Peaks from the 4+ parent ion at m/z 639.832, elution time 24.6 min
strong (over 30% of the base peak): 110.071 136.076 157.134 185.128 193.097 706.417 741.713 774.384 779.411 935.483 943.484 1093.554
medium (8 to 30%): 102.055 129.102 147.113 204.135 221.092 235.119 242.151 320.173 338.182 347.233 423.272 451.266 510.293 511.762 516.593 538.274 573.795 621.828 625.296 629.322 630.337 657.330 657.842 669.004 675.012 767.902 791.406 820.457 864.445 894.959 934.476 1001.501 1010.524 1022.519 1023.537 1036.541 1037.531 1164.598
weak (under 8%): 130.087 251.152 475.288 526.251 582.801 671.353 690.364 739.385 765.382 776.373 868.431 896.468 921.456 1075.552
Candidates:
1) GYISLHPAGIPHGPHPGTYEASIGK (0.99)
PTMs: none; Elemental formula: C117H174N32O33; Matched intensity: 59%; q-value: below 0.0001; Source protein: Homogentisate 12-dioxygenase (Celly_0865, F0RD10); Protein's organism: Cellulophaga lytica; Precursor neutral mass: 2555.299 Da; Residues whose order the peaks leave open: G1-Y2, S4-L5, A8-G9, P11-H12, G13-H15, P16-E20, A21-I23
Annotated peaks: imm E 102.06; imm H 110.07; y1-18 129.10; y1-17 130.09; imm Y 136.08; y1 147.11; a2 193.10; y2 204.14; b2 221.09; internal HP 235.12; internal AGI 242.15; internal LH 251.15; internal SLH-18 320.17; internal SLH 338.18; internal ISLH 451.27; y5 475.29; y10^2 511.76; y15^3 516.59; internal PHGPH 526.25; y19^3 629.32; y13^2 657.33; b6 671.35; y20^3 675.01; b14-18^2 690.36; y22^3 741.71; y15-18^2 765.38; b15^2 767.90; y15^2 774.38; y23^3 779.41; y18^2 894.96; b9 896.47; y19-18^2 934.48; y19^2 943.48; y10 1022.52

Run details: Species listed for the study: Cellulophaga lytica and Pseudosulfitobacter pseudonitzschiae. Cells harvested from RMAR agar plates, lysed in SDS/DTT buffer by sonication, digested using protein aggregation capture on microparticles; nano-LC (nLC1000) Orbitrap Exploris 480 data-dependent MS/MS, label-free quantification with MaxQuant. Sample details: material: cells from agar colonies; medium: RMAR agar (1.2% agar). The protease here was trypsin. Spectra were recorded on Orbitrap Exploris 480 using HCD fragmentation.